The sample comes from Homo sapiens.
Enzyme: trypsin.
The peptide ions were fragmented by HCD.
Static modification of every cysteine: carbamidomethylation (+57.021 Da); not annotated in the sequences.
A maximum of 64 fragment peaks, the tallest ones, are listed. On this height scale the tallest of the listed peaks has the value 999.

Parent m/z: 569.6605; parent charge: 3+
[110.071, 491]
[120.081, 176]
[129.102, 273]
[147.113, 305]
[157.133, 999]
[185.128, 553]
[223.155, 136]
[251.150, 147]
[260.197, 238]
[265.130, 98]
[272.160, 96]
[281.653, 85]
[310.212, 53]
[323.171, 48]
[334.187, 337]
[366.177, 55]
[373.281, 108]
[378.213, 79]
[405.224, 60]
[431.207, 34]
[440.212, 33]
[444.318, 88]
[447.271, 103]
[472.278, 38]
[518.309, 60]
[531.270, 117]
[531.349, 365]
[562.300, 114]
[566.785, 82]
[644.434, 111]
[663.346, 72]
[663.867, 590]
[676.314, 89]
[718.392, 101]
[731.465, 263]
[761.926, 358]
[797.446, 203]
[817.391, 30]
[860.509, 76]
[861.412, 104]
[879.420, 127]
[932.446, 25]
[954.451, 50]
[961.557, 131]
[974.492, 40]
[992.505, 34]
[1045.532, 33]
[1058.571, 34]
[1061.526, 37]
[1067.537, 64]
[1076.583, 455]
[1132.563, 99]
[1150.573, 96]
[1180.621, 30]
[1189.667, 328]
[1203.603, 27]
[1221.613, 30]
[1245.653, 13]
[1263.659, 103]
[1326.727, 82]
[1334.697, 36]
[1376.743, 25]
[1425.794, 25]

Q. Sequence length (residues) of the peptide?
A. The peptide has 16 residues.

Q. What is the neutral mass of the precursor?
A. A neutral mass of 1705.960 Da follows from (m/z − 1.00728) × 3.

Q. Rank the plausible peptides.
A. IAPVHIDTESISALIK, probability 99%

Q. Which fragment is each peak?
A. 110.071 H immonium, 129.102 y1-H2O, 147.113 y1, 157.133 a2, 185.128 b2, 223.155 int. HI-CO, 251.150 int. HI, 260.197 y2, 272.160 int. ISA, 334.187 int. PVH, 366.177 int. HID, 373.281 y3, 405.224 int. APVH, 444.318 y4, 447.271 int. PVHI, 472.278 y9-H2O++, 518.309 b5, 531.349 y5, 562.300 int. PVHID, 644.434 y6, 663.346 int. PVHIDT, 663.867 y12++, 731.465 y7, 761.926 y14++, 797.446 y15++, 860.509 y8, 961.557 y9, 1045.532 b10-H2O, 1058.571 y10-H2O, 1076.583 y10, 1189.667 y11, 1245.653 b12-H2O, 1263.659 b12, 1326.727 y12, 1334.697 b13, 1425.794 y13